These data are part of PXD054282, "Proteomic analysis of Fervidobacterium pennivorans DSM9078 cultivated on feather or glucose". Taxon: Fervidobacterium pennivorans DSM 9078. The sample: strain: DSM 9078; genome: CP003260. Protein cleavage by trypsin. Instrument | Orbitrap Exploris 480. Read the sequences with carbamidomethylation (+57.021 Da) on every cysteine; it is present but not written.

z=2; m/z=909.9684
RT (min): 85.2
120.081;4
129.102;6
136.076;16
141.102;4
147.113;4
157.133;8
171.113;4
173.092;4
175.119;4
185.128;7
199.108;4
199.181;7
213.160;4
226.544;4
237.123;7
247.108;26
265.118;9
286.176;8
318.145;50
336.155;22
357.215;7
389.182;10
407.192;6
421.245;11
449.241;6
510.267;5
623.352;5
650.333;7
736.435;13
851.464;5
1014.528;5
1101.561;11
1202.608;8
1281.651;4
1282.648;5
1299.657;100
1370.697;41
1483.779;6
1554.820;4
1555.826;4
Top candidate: YTAIAPTSYN(deam)ILAYTR
Estimated confidence: secure, 99%
PTMs: deamidation on N10
Elemental formula: C84H127N19O26
Calculated mass: 1817.9200 Da
Matched intensity: 90%
Backbone bonds with an ion: 12 of 15
Protein: Uncharacterized protein (Ferpe_1343, H9UD27)
Organism: Fervidobacterium pennivorans
Observed mass: 1817.922 Da
Assigned peaks:
175.12	y1
510.27	y4
623.35	y5
736.44	y6
851.46	y7
1014.53	y8
1101.56	y9
1202.61	y10
1299.66	y11
650.33	y11(2+)
1370.70	y12
1483.78	y13
1554.82	y14
265.12	b2
336.16	b3
449.24	b4
1281.65	y11-H2O
247.11	b2-H2O
318.15	b3-H2O
237.12	a2
421.25	a4
157.13	internal AI-CO
171.11	internal PT-CO
173.09	internal TA
185.13	internal AI
199.11	internal PT
286.18	internal TAI
357.22	internal TAIA
136.08	immonium Y
1282.65	y11-H2O M+1
1555.83	y14 M+1